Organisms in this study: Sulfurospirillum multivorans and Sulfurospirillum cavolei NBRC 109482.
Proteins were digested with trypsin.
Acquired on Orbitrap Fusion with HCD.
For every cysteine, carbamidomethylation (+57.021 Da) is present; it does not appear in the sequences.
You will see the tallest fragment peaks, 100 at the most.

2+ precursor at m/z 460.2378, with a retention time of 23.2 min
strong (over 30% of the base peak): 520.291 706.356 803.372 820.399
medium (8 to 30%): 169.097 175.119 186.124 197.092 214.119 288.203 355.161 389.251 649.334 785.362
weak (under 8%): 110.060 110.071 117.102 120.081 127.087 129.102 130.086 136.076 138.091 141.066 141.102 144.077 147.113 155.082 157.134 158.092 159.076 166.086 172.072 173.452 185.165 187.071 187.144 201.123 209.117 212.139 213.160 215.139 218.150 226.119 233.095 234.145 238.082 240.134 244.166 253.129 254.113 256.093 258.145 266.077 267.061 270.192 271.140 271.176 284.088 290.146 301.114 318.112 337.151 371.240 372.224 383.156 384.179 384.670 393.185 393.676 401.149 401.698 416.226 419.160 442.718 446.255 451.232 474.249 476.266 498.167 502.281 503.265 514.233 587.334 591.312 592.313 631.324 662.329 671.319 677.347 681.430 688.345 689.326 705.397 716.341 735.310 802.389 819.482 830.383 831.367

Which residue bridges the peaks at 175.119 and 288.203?
Observed 113.084, residue mass 113.084, matched to leucine or isoleucine (L/I).

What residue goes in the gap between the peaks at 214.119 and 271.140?
Observed 57.021, residue mass 57.021, matched to glycine (G).

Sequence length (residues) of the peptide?
8 amino acid residues.

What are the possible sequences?
1. VNGEMTIR [very high]

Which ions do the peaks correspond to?
144.077: internal NG-CO, 158.092: y1-NH3, 159.076: internal GE-CO, 172.072: internal NG, 175.119: y1, 186.124: a2, 187.071: internal GE, 187.144: internal TI-CO, 197.092: b2-NH3, 214.119: b2, 215.139: internal TI, 233.095: internal MT, 253.129: b3-H2O, 254.113: b3-NH3, 270.192: y2-H2O, 271.140: b3, 271.176: y2-NH3, 288.203: y2, 301.114: internal NGE, 318.112: internal GEM, 371.240: y3-H2O, 372.224: y3-NH3, 383.156: b4-NH3, 389.251: y3, 401.698: y7-H2O++, 419.160: internal GEMT, 451.232: parent-H2O++, 502.281: y4-H2O, 503.265: y4-NH3, 520.291: y4, 631.324: y5-H2O, 649.334: y5, 688.345: y6-H2O, 689.326: y6-NH3, 706.356: y6, 802.389: y7-H2O, 803.372: y7-NH3, 820.399: y7

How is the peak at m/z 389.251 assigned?
The peak at m/z 389.251 belongs to y3, i.e. the last 3 residues (TIR), charge 1+.

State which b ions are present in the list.
b2 and b3.